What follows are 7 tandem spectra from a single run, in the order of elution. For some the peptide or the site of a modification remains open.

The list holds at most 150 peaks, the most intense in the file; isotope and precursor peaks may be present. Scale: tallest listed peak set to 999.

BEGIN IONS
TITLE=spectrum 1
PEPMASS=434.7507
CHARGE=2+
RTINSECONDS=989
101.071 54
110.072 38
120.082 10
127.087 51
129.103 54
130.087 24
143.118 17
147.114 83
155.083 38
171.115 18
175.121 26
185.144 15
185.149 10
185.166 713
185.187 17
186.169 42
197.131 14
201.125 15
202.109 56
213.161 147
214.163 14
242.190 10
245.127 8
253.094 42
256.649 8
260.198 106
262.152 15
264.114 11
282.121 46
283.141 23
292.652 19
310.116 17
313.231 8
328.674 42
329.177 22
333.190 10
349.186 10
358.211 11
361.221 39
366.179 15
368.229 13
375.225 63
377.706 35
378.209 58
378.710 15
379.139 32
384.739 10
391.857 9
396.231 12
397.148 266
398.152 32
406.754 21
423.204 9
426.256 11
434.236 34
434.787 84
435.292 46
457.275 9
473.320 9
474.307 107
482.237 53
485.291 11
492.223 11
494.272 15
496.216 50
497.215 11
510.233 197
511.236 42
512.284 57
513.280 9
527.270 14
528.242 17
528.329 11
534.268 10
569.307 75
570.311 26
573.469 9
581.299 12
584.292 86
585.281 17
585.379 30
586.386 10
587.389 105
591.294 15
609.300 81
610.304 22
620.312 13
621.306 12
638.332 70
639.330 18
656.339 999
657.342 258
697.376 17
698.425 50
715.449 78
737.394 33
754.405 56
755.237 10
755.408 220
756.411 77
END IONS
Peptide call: LVSGHDLK
Conf.: 99%
PTMs: none | Cleavages seen: 7 of 7
Explained peaks: 110.072 [imm(H)] | 129.103 [y1-H2O] | 130.087 [y1-NH3] | 147.114 [y1] | 185.166 [a2] | 186.169 [a2 M+1] | 213.161 [b2] | 214.163 [b2 M+1] | 253.094 [int. HD] | 256.649 [y4²⁺] | 260.198 [y2] | 282.121 [int. SGH] | 310.116 [int. GHD] | 328.674 [y6²⁺] | 329.177 [y6²⁺ M+1] | 366.179 [int. HDL] | 375.225 [y3] | 378.209 [y7²⁺] | 378.710 [y7²⁺ M+1] | 397.148 [int. SGHD] | 398.152 [int. SGHD M+1] | 494.272 [b5] | 512.284 [y4] | 569.307 [y5] | 570.311 [y5 M+1] | 591.294 [b6-H2O] | 609.300 [b6] | 610.304 [b6 M+1] | 638.332 [y6-H2O] | 639.330 [y6-H2O M+1] | 656.339 [y6] | 657.342 [y6 M+1] | 737.394 [y7-H2O] | 755.408 [y7] | 756.411 [y7 M+1]

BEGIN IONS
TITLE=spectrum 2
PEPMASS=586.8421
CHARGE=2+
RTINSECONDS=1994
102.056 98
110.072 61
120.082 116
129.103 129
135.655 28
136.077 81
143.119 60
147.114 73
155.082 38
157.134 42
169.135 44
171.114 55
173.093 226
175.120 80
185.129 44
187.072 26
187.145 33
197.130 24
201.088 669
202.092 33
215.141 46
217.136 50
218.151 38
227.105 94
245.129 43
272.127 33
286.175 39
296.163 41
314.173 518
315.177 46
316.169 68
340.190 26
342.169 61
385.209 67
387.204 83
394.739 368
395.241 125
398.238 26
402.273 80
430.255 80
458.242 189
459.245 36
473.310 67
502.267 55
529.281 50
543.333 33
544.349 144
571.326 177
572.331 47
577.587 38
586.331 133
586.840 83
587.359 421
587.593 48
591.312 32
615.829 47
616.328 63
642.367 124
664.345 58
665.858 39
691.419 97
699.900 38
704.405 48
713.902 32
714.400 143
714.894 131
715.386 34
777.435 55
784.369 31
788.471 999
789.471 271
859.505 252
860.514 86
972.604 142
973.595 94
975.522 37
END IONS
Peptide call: AELAPFAAALAK
Conf.: 99%
PTMs: none | Cleavages seen: 9 of 11
Explained peaks: 102.056 [imm(E)] | 120.082 [imm(F)] | 129.103 [y1-H2O] | 147.114 [y1] | 157.134 [int. LA-CO] | 173.093 [a2] | 185.129 [int. LA] | 201.088 [b2] | 202.092 [b2 M+1] | 217.136 [int. PF-CO] | 218.151 [y2] | 245.129 [int. PF] | 286.175 [a3] | 296.163 [b3-H2O] | 314.173 [b3] | 315.177 [b3 M+1] | 316.169 [int. APF] | 385.209 [b4] | 387.204 [int. APFA] | 394.739 [y8²⁺] | 395.241 [y8²⁺ M+1] | 402.273 [y4] | 430.255 [y9²⁺] | 458.242 [int. PFAAA] | 459.245 [int. PFAAA M+1] | 473.310 [y5] | 544.349 [y6] | 571.326 [int. PFAAAL] | 572.331 [int. PFAAAL M+1] | 586.840 [precursor²⁺] | 691.419 [y7] | 788.471 [y8] | 789.471 [y8 M+1] | 859.505 [y9] | 860.514 [y9 M+1] | 972.604 [y10]

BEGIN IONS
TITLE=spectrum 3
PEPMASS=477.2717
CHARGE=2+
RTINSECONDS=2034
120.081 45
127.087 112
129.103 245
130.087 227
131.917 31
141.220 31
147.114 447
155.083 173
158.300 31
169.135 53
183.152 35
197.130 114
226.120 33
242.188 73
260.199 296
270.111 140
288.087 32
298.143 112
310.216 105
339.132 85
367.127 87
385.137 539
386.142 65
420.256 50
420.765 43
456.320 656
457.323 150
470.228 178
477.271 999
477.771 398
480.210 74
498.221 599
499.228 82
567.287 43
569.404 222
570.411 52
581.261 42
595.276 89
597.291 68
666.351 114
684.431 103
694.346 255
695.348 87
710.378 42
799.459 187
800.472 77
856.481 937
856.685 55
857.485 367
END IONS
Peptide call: PGDDIPVIK
Conf.: 99%
PTMs: none | Cleavages seen: 8 of 8
Explained peaks: 127.087 [a2] | 129.103 [y1-H2O] | 130.087 [y1-NH3] | 147.114 [y1] | 155.083 [b2] | 169.135 [int. PV-CO] | 197.130 [int. PV] | 242.188 [y2-H2O] | 260.199 [y2] | 270.111 [b3] | 310.216 [int. IPV] | 367.127 [b4-H2O] | 385.137 [b4] | 386.142 [b4 M+1] | 456.320 [y4] | 457.323 [y4 M+1] | 470.228 [a5] | 477.271 [precursor²⁺] | 477.771 [precursor²⁺ M+1] | 480.210 [b5-H2O] | 498.221 [b5] | 499.228 [b5 M+1] | 569.404 [y5] | 570.411 [y5 M+1] | 595.276 [b6] | 666.351 [a7] | 684.431 [y6] | 694.346 [b7] | 695.348 [b7 M+1] | 799.459 [y7] | 856.481 [y8] | 857.485 [y8 M+1]

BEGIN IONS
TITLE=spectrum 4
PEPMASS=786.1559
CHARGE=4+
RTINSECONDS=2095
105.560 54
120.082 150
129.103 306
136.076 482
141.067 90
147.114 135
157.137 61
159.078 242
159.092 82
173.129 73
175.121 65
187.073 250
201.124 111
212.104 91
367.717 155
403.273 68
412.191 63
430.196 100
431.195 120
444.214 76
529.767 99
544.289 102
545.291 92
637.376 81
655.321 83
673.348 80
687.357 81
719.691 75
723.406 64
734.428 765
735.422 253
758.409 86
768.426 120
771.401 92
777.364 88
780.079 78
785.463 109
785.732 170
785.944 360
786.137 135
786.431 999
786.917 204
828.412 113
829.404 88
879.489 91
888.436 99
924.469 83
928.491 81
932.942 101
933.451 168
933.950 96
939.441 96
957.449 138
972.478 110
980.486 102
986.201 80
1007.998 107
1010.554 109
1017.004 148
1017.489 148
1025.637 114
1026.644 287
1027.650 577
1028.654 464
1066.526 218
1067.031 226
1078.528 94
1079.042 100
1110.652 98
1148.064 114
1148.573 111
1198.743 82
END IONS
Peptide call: GEADVDKLEWGALNVH(ox)NPAVYLPSFAGKK
Conf.: 20%
Competing matches: GEADVDKLEW(ox)GALNVHNPAVYLPSFAGKK (confidence 15%)
Explained peaks (best match): 120.082 [imm(F)] | 129.103 [y1-H2O] | 136.076 [imm(Y)] | 147.114 [y1] | 159.078 [a2] | 159.092 [imm(W)] | 187.073 [b2] | 212.104 [int. NP] | 367.717 [y7²⁺] | 403.273 [y4] | 637.376 [y6] | 734.428 [y7] | 828.412 [b8] | 879.489 [y16²⁺] | 932.942 [b17²⁺] | 933.451 [b17²⁺ M+1] | 933.950 [b17²⁺ M+2] | 939.441 [b9-H2O] | 957.449 [b9] | 972.478 [b18-H2O²⁺] | 1007.998 [b19-H2O²⁺] | 1010.554 [y9] | 1017.004 [b19²⁺] | 1066.526 [b20²⁺] | 1067.031 [b20²⁺ M+1] | 1148.064 [b21²⁺] | 1148.573 [b21²⁺ M+1]

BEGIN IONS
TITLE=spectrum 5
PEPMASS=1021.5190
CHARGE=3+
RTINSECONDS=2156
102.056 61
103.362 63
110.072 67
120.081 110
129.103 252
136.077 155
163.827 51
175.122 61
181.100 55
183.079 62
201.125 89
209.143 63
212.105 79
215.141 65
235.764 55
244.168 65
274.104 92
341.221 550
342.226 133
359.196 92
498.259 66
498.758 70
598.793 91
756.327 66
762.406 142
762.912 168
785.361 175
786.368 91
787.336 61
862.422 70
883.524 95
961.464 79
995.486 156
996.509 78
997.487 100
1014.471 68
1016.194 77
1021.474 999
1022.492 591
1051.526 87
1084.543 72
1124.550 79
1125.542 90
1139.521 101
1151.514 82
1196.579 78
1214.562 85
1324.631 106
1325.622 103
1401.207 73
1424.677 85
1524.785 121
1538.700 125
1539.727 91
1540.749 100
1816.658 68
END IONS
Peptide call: HVFGTDAGPIEAEVDPDSNQVTVQLTPPK as its M+1 isotope
Conf.: 80%
Competing matches: HVFGTDAGPIEAEVDPDSN(deam)QVTVQLTPPK (confidence 10%)
Explained peaks (best match): 102.056 [imm(E)] | 110.072 [imm(H)] | 120.081 [imm(F)] | 129.103 [y1-H2O] | 209.143 [a2] | 244.168 [y2] | 274.104 [int. GTD] | 341.221 [y3] | 342.226 [y3 M+1] | 498.259 [b10²⁺] | 498.758 [b10²⁺ M+1] | 762.406 [y14²⁺] | 762.912 [y14²⁺ M+1] | 785.361 [b8] | 786.368 [b8 M+1] | 883.524 [y8] | 995.486 [b10] | 1124.550 [b11] | 1324.631 [b13] | 1538.700 [b15]

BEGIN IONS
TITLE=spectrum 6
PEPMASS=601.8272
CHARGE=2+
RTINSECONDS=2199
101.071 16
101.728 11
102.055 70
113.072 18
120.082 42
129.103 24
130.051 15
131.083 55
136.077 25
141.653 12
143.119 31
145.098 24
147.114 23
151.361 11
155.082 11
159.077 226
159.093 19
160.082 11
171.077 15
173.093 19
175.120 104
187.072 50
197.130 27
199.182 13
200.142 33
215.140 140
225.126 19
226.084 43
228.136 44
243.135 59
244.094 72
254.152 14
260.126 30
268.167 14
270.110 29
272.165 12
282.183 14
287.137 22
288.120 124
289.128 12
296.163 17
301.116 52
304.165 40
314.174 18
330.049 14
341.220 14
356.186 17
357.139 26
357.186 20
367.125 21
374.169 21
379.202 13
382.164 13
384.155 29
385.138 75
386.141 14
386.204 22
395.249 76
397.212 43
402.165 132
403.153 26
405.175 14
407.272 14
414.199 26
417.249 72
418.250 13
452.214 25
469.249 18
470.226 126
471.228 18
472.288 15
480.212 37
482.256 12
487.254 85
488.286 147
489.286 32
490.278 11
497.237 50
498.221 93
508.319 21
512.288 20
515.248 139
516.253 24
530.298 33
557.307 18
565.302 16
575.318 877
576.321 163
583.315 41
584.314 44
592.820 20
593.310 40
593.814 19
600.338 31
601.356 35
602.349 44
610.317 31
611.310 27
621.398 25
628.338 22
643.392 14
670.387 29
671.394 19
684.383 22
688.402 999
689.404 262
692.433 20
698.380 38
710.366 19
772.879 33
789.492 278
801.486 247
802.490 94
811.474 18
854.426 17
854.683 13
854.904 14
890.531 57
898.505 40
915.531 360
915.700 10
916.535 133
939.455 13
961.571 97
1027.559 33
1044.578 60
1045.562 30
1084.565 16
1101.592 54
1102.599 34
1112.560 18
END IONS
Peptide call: TGENLLSALER
Conf.: 99%
PTMs: none | Cleavages seen: 10 of 10
Explained peaks: 102.055 [imm(E)] | 131.083 [a2] | 159.077 [b2] | 160.082 [b2 M+1] | 175.120 [y1] | 187.072 [int. GE] | 200.142 [int. NL-CO] | 215.140 [int. LE-CO] | 225.126 [int. LE-H2O] | 226.084 [int. EN-H2O] | 228.136 [int. NL] | 243.135 [int. LE] | 244.094 [int. EN] | 260.126 [a3] | 270.110 [b3-H2O] | 287.137 [y2-NH3] | 288.120 [b3] | 296.163 [int. ALE-H2O] | 301.116 [int. GEN] | 304.165 [y2] | 314.174 [int. ALE] | 341.220 [int. NLL] | 374.169 [a4] | 384.155 [b4-H2O] | 385.138 [b4-NH3] | 386.141 [b4-NH3 M+1] | 402.165 [b4] | 414.199 [int. GENL] | 417.249 [y3] | 418.250 [y3 M+1] | 487.254 [a5] | 488.286 [y4] | 489.286 [y4 M+1] | 497.237 [b5-H2O] | 498.221 [b5-NH3] | 515.248 [b5] | 516.253 [b5 M+1] | 557.307 [y5-H2O] | 575.318 [y5] | 576.321 [y5 M+1] | 592.820 [precursor-H2O²⁺] | 593.310 [precursor-NH3²⁺] | 593.814 [precursor-NH3²⁺ M+1] | 600.338 [a6] | 610.317 [b6-H2O] | 611.310 [b6-NH3] | 628.338 [b6] | 670.387 [y6-H2O] | 671.394 [y6-H2O M+1] | 688.402 [y6] | 689.404 [y6 M+1] | 801.486 [y7] | 802.490 [y7 M+1] | 898.505 [y8-NH3] | 915.531 [y8] | 916.535 [y8 M+1] | 1044.578 [y9] | 1084.565 [y10-NH3] | 1101.592 [y10] | 1102.599 [y10 M+1]

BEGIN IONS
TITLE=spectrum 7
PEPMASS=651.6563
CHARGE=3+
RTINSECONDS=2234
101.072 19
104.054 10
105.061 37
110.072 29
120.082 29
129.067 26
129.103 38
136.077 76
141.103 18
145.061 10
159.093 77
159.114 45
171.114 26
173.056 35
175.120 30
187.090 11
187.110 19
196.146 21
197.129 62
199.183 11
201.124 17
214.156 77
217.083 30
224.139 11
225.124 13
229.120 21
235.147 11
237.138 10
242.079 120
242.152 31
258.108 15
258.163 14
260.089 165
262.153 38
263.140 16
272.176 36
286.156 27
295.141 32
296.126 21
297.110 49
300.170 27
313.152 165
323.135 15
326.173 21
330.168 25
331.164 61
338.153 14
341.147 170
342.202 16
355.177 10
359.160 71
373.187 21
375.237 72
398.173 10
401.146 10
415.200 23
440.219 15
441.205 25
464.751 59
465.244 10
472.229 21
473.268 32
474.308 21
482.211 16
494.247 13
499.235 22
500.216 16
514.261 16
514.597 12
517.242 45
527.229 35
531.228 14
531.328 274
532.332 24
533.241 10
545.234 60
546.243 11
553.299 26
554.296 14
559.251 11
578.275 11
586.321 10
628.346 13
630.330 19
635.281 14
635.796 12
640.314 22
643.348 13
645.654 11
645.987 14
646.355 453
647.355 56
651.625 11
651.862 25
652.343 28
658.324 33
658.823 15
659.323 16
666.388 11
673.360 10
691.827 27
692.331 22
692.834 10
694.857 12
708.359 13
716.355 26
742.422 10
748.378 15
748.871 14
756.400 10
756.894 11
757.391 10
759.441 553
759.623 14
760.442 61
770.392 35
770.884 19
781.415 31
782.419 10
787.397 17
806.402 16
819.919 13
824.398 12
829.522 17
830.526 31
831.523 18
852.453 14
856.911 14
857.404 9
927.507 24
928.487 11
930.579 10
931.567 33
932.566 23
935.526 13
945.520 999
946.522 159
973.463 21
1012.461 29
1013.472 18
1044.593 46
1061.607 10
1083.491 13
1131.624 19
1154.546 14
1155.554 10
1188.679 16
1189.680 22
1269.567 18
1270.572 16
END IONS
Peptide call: QITDLLDAAGMKYHVYD
Conf.: 90%
PTMs: none | Cleavages seen: 10 of 16
Explained peaks: 101.072 [a1] | 104.054 [imm(M)] | 110.072 [imm(H)] | 136.077 [imm(Y)] | 214.156 [a2] | 224.139 [b2-H2O] | 225.124 [b2-NH3] | 242.152 [b2] | 297.110 [y2] | 326.173 [b3-NH3] | 440.219 [b4-H2O] | 441.205 [b4-NH3] | 533.241 [y4] | 553.299 [b5-H2O] | 635.281 [y11²⁺] | 645.654 [precursor-H2O³⁺] | 645.987 [precursor-NH3³⁺] | 666.388 [b6-H2O] | 691.827 [y12²⁺] | 692.331 [y12²⁺ M+1] | 692.834 [y12²⁺ M+2] | 748.378 [y13²⁺] | 770.392 [b14-H2O²⁺] | 770.884 [b14-NH3²⁺] | 781.415 [b7-H2O] | 782.419 [b7-H2O M+1] | 806.402 [y6-H2O] | 819.919 [b15-H2O²⁺] | 824.398 [y6] | 852.453 [b8-H2O] | 1012.461 [y8] | 1013.472 [y8 M+1] | 1083.491 [y9] | 1154.546 [y10] | 1155.554 [y10 M+1] | 1269.567 [y11] | 1270.572 [y11 M+1]

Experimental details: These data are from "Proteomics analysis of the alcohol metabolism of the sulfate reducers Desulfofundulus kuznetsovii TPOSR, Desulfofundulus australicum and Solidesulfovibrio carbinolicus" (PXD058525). The proteins had been digested by trypsin. Acquired on Orbitrap Exploris 480 with HCD.